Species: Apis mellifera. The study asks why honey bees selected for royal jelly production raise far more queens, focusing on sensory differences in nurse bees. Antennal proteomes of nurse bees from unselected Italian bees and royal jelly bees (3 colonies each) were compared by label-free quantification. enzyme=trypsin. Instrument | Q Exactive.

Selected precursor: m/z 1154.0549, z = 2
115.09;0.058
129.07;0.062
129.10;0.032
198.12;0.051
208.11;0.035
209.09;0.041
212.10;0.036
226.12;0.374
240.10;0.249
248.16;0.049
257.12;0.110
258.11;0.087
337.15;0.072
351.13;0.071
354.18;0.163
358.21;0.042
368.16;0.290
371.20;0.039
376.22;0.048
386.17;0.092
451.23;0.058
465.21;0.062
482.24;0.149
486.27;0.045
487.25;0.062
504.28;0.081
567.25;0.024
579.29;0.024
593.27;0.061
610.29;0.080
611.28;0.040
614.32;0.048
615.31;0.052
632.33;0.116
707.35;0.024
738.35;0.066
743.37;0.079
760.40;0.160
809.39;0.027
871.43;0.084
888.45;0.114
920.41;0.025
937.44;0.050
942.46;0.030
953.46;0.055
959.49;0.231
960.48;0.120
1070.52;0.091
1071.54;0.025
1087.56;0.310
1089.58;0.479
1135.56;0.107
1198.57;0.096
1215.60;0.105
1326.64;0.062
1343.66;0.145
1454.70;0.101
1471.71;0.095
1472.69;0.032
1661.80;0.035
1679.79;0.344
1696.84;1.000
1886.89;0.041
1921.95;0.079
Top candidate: EQQPQPQQQQQAQQQQQTK
Confidence in the match: 99%
Mods: none
Theoretical neutral mass: 2306.0999 Da
Matched intensity: 80%
Cleavages seen: 14 of 18
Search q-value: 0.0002
From protein: Sex-lethal homolog isoform X1 (725679, A0A7M7GT27)
Taxon: Apis mellifera
Precursor neutral mass: 2306.095 Da
Interpreted peaks: 129.10 is y1-H2O+, 198.12 is internal-QP-CO, 226.12 is internal-QP, 240.10 is b2-H2O+, 248.16 is y2+, 257.12 is internal-QQ, 258.11 is b2+, 354.18 is internal-QQP, 358.21 is y3-H2O+, 368.16 is b3-H2O+, 376.22 is y3+, 386.17 is b3+, 451.23 is internal-QPQP, 465.21 is b4-H2O+, 482.24 is internal-QQPQ, 486.27 is y4-H2O+, 487.25 is y4-NH3+, 504.28 is y4+, 579.29 is internal-PQPQQ, 593.27 is b5-H2O+, 610.29 is internal-PQQQQ, 611.28 is b5+, 614.32 is y5-H2O+, 615.31 is y5-NH3+, 632.33 is y5+, 707.35 is internal-PQPQQQ, 738.35 is internal-PQQQQQ, 743.37 is y6-NH3+, 760.40 is y6+, 871.43 is y7-NH3+, 888.45 is y7+, 942.46 is y8-NH3+, 959.49 is y8+, 1070.52 is y9-NH3+, 1087.56 is y9+, 1198.57 is y10-NH3+, 1215.60 is y10+, 1326.64 is y11-NH3+, 1343.66 is y11+, 1454.70 is y12-NH3+, 1471.71 is y12+, 1679.79 is y14-NH3+, 1696.84 is y14+, 1921.95 is y16+